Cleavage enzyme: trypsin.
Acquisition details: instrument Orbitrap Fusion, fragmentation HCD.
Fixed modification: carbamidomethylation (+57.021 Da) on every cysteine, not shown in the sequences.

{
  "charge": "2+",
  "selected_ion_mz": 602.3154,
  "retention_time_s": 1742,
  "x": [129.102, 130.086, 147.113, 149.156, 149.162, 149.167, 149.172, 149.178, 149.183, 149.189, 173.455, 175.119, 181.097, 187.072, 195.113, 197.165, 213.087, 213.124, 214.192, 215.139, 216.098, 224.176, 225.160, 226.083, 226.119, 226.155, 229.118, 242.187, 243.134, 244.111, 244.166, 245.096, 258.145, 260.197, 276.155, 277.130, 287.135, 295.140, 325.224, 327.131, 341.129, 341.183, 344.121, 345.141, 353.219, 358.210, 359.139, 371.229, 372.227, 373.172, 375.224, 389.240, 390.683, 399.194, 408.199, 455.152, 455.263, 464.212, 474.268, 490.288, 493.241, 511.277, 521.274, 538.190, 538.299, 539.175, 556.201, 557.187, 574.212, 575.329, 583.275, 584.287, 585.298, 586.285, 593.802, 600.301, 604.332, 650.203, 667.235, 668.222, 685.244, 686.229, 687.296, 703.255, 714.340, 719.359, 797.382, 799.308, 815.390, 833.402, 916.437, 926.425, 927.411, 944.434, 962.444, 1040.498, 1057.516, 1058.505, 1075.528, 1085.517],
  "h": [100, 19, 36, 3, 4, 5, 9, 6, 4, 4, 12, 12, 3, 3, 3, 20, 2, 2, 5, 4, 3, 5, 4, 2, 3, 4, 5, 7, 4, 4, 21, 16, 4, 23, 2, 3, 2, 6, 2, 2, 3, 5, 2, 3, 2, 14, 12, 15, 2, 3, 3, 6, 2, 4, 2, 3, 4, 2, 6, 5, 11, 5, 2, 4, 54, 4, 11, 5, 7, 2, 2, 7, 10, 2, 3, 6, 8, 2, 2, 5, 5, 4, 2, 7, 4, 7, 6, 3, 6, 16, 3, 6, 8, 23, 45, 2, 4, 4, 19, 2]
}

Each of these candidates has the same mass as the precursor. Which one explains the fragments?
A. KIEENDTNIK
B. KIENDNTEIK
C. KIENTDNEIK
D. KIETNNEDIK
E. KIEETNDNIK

Final answer: B, KIENDNTEIK. b and y ions matched to peaks: 9 for A, 17 for B, 13 for C, 10 for D and 9 for E.

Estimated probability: 99%
Identified fragments:
mz,ion
129.102,y1-H2O
962.444,y8
147.113,y1
944.434,b8
260.197,y2
1075.528,y9
130.086,y1-NH3
833.402,y7
371.229,b3
927.411,b8-NH3
604.332,y5
242.187,b2
719.359,y6
600.301,b5
815.390,b7
797.382,b7-H2O
389.240,y3
926.425,b8-H2O
214.192,a2
224.176,b2-H2O
490.288,y4
714.340,b6
399.194,b7-H2O²⁺
1057.516,b9
225.160,b2-NH3
1058.505,y9-NH3
593.802,precursor-NH3²⁺
345.141,internal-NTE
916.437,a8
344.121,internal-NDN
353.219,b3-H2O
1040.498,b9-NH3
327.131,internal-NTE-H2O
583.275,b5-NH3
408.199,b7²⁺
464.212,b8-NH3²⁺